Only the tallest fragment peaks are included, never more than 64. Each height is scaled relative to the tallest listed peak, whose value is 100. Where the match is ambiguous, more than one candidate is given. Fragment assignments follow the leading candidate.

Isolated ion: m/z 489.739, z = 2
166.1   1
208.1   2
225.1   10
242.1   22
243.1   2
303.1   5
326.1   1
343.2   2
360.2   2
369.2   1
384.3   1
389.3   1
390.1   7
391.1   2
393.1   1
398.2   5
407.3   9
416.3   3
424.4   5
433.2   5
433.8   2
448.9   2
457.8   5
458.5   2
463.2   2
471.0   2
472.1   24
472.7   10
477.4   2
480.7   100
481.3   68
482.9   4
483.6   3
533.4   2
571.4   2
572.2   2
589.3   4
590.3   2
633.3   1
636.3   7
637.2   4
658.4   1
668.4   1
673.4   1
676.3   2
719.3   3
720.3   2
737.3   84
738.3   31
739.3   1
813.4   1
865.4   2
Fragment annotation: y1+ +F (166.1); y2+ +H (303.1); y3+ +S (390.1); y5+ +M[+15.9949]V (636.3); y6+ +T (737.3); y7++ +Q (433.2); b2+ +LQ (242.1); b3+ +T (343.2); b5+ +M[+15.9949]V (589.3); b6+ +S (676.3); b7++ +H (407.3); y6-H2O+ (719.3); b2-NH3+ (225.1); b4-H2O+ (472.1); parent-H2O++ (480.7); y3+ isotope (391.1); b5+ isotope (590.3); y5+ isotope (637.2); y6+ isotope (738.3)
Match: LQTM[+15.9949]VSHF
Estimated probability: 99%
Mods: oxidation on M4 | Elemental formula: C43H67N11O13S | Share of listed intensity explained: 69% | Bond coverage: 6 of 7 | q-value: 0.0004 | Neutral mass: 977.463 Da | Termini: one end was not made by the enzyme | Residues the ladder does not order: M4-V5

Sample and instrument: The biological source of the sample is Escherichia coli. The sample: method: C18 nanoLC, Orbitrap Fusion Lumos, positive mode, DDA CID. Proteins were proteolysed with trypsin. The data were collected using CID fragmentation. Expect fragment mass errors of up to 0.5 m/z.